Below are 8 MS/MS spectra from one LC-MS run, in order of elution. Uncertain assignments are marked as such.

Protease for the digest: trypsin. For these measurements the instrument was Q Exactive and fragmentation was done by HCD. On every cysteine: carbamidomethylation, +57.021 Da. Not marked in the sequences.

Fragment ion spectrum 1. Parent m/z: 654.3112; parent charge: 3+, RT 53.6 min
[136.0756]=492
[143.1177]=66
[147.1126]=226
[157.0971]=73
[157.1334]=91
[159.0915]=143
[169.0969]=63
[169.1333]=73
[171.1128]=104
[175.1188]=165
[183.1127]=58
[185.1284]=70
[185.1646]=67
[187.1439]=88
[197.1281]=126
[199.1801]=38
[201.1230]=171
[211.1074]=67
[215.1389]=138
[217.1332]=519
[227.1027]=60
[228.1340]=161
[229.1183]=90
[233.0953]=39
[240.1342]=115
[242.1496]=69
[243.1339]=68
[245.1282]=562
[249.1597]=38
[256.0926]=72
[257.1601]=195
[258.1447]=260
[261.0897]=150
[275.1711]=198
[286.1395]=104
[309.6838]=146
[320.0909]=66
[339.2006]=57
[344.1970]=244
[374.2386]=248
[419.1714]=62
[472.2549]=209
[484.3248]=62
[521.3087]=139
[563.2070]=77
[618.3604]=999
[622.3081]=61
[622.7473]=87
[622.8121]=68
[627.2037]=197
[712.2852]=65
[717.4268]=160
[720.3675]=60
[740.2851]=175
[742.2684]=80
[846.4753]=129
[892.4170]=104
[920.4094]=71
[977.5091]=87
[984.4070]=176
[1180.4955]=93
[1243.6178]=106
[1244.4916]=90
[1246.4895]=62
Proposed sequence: GDM(ox)GVEIPFMEVPFVQK with a sodium ion in place of a proton (+21.982 Da); the site is not settled, very likely, 90%
Assignments: y5 = 618.3604 | y2-NH3 = 258.1447 | y3 = 374.2386 | internal VPF = 344.1970 | y1 = 147.1126 | internal PFVQ = 472.2549 | y2 = 275.1711 | b6 = 627.2037 | y2-H2O = 257.1601 | b9 = 984.4070 | b7 = 740.2851 | y6 = 717.4268 | y5++ = 309.6838 | y4 = 521.3087 | y7 = 846.4753 | b11-CH4SO = 1180.4955 | b11 = 1244.4916 | y8 = 977.5091 | b6-CH4SO = 563.2070 | b3-CH4SO = 256.0926 | b9-CH4SO = 920.4094 | b3 = 320.0909

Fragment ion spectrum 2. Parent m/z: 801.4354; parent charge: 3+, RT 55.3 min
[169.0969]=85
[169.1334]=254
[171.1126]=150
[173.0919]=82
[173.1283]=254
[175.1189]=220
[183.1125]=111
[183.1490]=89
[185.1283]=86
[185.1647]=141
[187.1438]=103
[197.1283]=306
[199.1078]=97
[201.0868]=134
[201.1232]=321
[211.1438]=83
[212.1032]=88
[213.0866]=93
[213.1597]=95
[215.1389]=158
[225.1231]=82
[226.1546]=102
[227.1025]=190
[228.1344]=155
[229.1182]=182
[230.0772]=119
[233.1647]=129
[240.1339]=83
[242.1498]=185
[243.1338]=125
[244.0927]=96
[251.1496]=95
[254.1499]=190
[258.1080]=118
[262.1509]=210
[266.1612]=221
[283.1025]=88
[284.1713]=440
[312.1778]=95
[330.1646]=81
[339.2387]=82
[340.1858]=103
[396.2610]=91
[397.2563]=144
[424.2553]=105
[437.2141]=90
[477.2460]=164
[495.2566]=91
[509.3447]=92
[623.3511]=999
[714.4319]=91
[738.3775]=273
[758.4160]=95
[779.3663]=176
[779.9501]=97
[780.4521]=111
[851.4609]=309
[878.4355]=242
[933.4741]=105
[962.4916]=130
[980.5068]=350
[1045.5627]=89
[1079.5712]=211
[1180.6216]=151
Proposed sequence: GLGPVLQLAEGWTVEIDPEIHK picked at isotope +1, very likely, 95%
Assignments: y5 = 623.3511 | y2 = 284.1713 | y8 = 980.5068 | y7 = 851.4609 | y6 = 738.3775 | y2-H2O = 266.1612 | y9 = 1079.5712 | internal GPV = 254.1499 | internal PEIH = 477.2460 | b3 = 228.1344 | y10 = 1180.6216 | b2 = 171.1126 | y3 = 397.2563 | y8-H2O = 962.4916 | internal AEG = 258.1080 | b5 = 424.2553 | internal PEI = 340.1858 | y5++ = 312.1778 | a5 = 396.2610 | internal TVE = 330.1646

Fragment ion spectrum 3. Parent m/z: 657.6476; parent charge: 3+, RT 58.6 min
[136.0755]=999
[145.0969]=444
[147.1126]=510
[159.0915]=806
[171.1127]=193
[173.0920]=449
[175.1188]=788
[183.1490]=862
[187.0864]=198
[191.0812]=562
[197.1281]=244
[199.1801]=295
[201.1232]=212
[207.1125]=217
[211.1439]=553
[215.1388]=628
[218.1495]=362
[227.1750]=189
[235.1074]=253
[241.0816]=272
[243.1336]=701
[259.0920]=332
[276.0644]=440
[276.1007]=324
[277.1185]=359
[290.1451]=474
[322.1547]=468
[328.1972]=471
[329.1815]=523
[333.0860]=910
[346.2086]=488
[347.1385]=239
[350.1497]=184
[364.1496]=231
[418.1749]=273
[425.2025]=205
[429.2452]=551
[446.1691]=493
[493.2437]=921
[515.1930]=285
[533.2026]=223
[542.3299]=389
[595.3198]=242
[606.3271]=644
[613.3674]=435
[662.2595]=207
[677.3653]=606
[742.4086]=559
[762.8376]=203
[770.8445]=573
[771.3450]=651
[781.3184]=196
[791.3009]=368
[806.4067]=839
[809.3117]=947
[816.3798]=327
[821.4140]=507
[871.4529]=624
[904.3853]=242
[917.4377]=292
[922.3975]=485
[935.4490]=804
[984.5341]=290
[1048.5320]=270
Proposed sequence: CDGLSFEILEEALM(ox)QAK picked at isotope +1, near certain, 99%
Assignments: b7 = 809.3117 | y4 = 493.2437 | b3 = 333.0860 | y7 = 806.4067 | y8 = 935.4490 | y5 = 606.3271 | y8-CH4SO = 871.4529 | y6 = 677.3653 | y7-CH4SO = 742.4086 | y4-CH4SO = 429.2452 | y3-NH3 = 329.1815 | y1 = 147.1126 | b4 = 446.1691 | y3 = 346.2086 | b8 = 922.3975 | y3-H2O = 328.1972 | b2 = 276.0644 | y6-CH4SO = 613.3674 | y5-CH4SO = 542.3299 | b7-H2O = 791.3009 | y2 = 218.1495 | y8-H2O = 917.4377 | y9-CH4SO = 984.5341 | b5-H2O = 515.1930 | a4 = 418.1749 | y9 = 1048.5320 | b8-H2O = 904.3853 | internal M(ox)QA = 347.1385 | internal SFE = 364.1496 | b5 = 533.2026 | y2-NH3 = 201.1232 | b6-H2O = 662.2595 | a7 = 781.3184

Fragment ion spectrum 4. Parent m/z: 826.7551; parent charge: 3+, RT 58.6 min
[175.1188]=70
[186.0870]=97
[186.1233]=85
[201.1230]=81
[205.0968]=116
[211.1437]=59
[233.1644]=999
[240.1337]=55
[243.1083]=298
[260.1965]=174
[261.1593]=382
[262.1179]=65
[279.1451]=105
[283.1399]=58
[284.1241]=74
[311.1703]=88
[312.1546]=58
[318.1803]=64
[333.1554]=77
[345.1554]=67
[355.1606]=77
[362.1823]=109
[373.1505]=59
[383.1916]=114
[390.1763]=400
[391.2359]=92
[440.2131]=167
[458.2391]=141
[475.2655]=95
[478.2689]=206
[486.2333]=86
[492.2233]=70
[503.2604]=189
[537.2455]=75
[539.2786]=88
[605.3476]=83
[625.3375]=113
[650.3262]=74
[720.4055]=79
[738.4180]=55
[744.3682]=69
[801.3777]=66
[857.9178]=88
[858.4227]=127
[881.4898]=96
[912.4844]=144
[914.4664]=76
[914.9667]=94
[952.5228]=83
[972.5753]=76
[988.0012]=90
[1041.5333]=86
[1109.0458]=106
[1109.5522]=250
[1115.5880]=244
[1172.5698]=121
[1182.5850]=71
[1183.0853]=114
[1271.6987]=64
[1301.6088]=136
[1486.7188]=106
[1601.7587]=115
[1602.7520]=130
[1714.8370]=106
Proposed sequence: IFGGQFIIDGKEMESSLFSMIK picked at isotope +1, near certain, 99%
Assignments: a2 = 233.1644 | internal FGGQ = 390.1763 | b2 = 261.1593 | internal GGQ = 243.1083 | y20++ 13C = 1109.5522 | y4 = 478.2689 | b5 = 503.2604 | y2 = 260.1965 | y8 = 912.4844 | y11 = 1301.6088 | y14 13C = 1602.7520 | y15++ 13C = 858.4227 | y10 = 1172.5698 | internal FG = 205.0968 | y14 = 1601.7587 | y21++ 13C = 1183.0853 | y5 = 625.3375 | y20++ = 1109.0458 | y15 = 1714.8370 | y13 = 1486.7188 | internal GQ = 186.0870 | a5 = 475.2655 | y16++ 13C = 914.9667 | y3 = 391.2359 | y17++ = 988.0012 | y15++ = 857.9178 | b5-NH3 = 486.2333 | y9 = 1041.5333 | internal GK = 186.1233 | internal SL = 201.1230 | y6-H2O = 720.4055 | internal GQF = 333.1554 | y16++ = 914.4664 | b6 = 650.3262 | y21++ = 1182.5850 | y14++ = 801.3777 | internal FGG = 262.1179 | b3 = 318.1803 | y6 = 738.4180

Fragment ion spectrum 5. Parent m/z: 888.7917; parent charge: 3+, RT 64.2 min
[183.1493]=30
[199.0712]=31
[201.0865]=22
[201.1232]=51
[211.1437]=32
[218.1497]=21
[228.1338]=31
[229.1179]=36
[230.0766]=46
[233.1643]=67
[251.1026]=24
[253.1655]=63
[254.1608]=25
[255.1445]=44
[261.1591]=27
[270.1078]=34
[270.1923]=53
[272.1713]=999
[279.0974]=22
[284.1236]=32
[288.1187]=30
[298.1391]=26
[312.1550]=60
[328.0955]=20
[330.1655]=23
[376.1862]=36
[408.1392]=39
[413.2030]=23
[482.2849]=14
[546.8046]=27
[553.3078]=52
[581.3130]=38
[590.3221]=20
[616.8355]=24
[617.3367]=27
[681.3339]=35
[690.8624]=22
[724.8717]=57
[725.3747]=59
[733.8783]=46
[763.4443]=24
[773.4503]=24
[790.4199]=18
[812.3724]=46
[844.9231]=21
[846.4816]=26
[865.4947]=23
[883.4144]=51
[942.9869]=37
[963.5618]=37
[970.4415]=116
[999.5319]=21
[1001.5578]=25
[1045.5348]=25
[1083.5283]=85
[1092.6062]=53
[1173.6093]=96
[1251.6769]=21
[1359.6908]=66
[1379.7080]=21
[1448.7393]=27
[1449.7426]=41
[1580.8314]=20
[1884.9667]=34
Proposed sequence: IRPGEPLTVESAESLISAMFFDPR picked at isotope +2, near certain, 99%
Assignments: y2 = 272.1713 | y8 = 970.4415 | y9 = 1083.5283 | b2-NH3 = 253.1655 | internal TVE-H2O = 312.1550 | b14-H2O++ 13C = 725.3747 | b14-H2O++ = 724.8717 | b10 = 1092.6062 | b2 = 270.1923 | b5 = 553.3078 | internal TV = 201.1232 | y7 = 883.4144 | b14++ = 733.8783 | y6 = 812.3724 | y2-NH3 = 255.1445 | b14-H2O 13C = 1449.7426 | b11-H2O++ = 581.3130 | b9 = 963.5618 | internal VE = 229.1179 | y5 = 681.3339 | internal ESA-H2O = 270.1078 | internal PGE = 284.1236 | internal PL = 211.1437 | internal PL-CO = 183.1493 | internal ESA = 288.1187 | b10++ = 546.8046 | b12-H2O++ 13C = 617.3367 | b14-H2O = 1448.7393 | b8-H2O = 846.4816 | y2-H2O = 254.1608 | b7 = 763.4443 | b12-H2O++ = 616.8355 | internal TVE = 330.1655 | internal AE = 201.0865 | b13 = 1379.7080 | b11++ = 590.3221 | b15++ = 790.4199 | b9++ = 482.2849

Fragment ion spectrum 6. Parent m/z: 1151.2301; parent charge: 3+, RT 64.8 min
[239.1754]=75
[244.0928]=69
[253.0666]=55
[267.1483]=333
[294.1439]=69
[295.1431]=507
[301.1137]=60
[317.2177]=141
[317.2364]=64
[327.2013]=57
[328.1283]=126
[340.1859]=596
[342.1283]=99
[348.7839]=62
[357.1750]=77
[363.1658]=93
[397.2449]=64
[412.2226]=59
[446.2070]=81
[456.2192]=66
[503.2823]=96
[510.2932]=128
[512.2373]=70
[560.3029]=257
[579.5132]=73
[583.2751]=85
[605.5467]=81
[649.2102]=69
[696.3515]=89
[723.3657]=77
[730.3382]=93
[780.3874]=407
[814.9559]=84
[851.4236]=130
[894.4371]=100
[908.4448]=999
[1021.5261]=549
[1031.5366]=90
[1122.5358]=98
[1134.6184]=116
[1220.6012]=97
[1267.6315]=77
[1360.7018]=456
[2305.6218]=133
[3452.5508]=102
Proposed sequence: FFVSGENLFTITNFTEAGDPELIGAGYGGEIGK picked at isotope +1, likely, 70% or FFVSGENLFTITN(deam)FTEAGDPELIGAGYGGEIGK, long shot, 15%
Assignments for the leading candidate: y10 = 908.4448 | internal PEL = 340.1859 | y11 = 1021.5261 | b2 = 295.1431 | y14 = 1360.7018 | y8 = 780.3874 | a2 = 267.1483 | y6 = 560.3029 | y3 = 317.2177 | y9 = 851.4236 | internal PELIG = 510.2932 | y12 = 1134.6184 | b8 = 894.4371 | internal DPE = 342.1283 | y5 = 503.2823 | internal TNF = 363.1658 | internal ENL = 357.1750 | y7 = 723.3657 | internal EN = 244.0928 | internal GEN = 301.1137

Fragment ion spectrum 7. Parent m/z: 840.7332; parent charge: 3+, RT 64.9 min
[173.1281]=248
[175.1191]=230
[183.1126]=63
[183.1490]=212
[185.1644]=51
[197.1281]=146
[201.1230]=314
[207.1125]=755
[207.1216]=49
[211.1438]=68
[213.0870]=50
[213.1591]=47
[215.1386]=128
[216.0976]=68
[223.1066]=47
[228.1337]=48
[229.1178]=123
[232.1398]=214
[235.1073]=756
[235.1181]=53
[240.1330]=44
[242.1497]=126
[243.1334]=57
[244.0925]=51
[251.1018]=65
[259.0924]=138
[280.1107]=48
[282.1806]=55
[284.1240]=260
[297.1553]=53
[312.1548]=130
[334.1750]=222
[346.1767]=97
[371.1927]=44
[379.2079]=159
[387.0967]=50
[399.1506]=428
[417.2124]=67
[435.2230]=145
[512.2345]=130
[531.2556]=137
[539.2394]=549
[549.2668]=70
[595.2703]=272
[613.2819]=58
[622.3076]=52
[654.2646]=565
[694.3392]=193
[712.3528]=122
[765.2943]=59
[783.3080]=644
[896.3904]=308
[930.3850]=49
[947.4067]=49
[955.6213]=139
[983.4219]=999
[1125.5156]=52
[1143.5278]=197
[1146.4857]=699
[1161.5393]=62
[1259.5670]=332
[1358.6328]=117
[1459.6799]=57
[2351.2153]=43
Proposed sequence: SFVTNPADDLTVLYSIEDCFGR picked at isotope +1, near certain, 99%
Assignments: y8 = 983.4219 | b2 = 235.1073 | a2 = 207.1125 | y9 = 1146.4857 | y6 = 783.3080 | y5 = 654.2646 | y4 = 539.2394 | internal PADD = 399.1506 | y10 = 1259.5670 | internal VT = 201.1230 | y7 = 896.3904 | internal PAD = 284.1240 | internal VT-CO = 173.1281 | y1 = 175.1191 | b3 = 334.1750 | y2 = 232.1398 | b11-H2O = 1143.5278 | y3 = 379.2079 | internal LT-H2O = 197.1281 | b4 = 435.2230 | b5-H2O = 531.2556 | internal PADDL = 512.2345 | internal LT = 215.1386 | internal DL = 229.1178 | y11 = 1358.6328 | b5 = 549.2668 | internal TN = 216.0976 | b4-H2O = 417.2124 | internal YS = 251.1018 | internal VT-H2O = 183.1126 | b11 = 1161.5393 | y6-H2O = 765.2943 | internal PADDLT = 613.2819 | internal IE = 243.1334 | y12 = 1459.6799 | internal VL-CO = 185.1644 | b9 = 947.4067 | b9-NH3 = 930.3850 | internal VL = 213.1591 | internal YS-CO = 223.1066

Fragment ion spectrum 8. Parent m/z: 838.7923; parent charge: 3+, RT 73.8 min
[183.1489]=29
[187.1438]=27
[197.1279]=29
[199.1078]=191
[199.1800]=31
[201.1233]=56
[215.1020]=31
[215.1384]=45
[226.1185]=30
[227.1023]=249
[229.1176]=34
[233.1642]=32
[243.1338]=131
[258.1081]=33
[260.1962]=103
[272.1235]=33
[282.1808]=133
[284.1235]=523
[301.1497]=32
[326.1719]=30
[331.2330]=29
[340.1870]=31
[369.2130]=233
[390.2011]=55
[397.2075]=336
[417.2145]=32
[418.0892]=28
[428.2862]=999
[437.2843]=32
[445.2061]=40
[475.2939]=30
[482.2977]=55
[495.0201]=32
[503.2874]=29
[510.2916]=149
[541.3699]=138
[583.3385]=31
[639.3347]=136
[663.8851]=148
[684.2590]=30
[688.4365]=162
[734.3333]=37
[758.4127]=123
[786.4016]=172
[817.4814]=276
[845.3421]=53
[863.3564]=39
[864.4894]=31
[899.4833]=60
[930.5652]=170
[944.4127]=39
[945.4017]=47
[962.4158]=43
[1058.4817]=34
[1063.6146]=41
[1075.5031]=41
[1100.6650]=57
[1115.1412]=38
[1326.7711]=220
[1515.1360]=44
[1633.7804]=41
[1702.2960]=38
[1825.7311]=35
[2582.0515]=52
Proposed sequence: AAEGN(deam)NFGTVLIPEGLIEFIPAIK, toss-up, 50% or AAEGNN(deam)FGTVLIPEGLIEFIPAIK, toss-up, 45%
Assignments for the leading candidate: y4 = 428.2862 | internal PEG = 284.1235 | internal IPEG = 397.2075 | y7 = 817.4814 | internal PE = 227.1023 | y12 = 1326.7711 | internal PE-CO = 199.1078 | y8 = 930.5652 | y6 = 688.4365 | internal PEGLI = 510.2916 | y12++ = 663.8851 | y5 = 541.3699 | internal PEGLIE = 639.3347 | internal IPA = 282.1808 | internal IE = 243.1338 | y2 = 260.1962 | y10 = 1100.6650 | internal TV = 201.1233 | internal IEF = 390.2011 | b9-H2O = 845.3421 | b10-NH3 = 945.4017 | internal IE-CO = 215.1384 | b10 = 962.4158 | b11 = 1075.5031 | b9 = 863.3564 | b10-H2O = 944.4127 | b11-NH3 = 1058.4817 | b3 = 272.1235 | internal AEG = 258.1081 | internal IPE = 340.1870 | y3 = 331.2330 | internal LIEF = 503.2874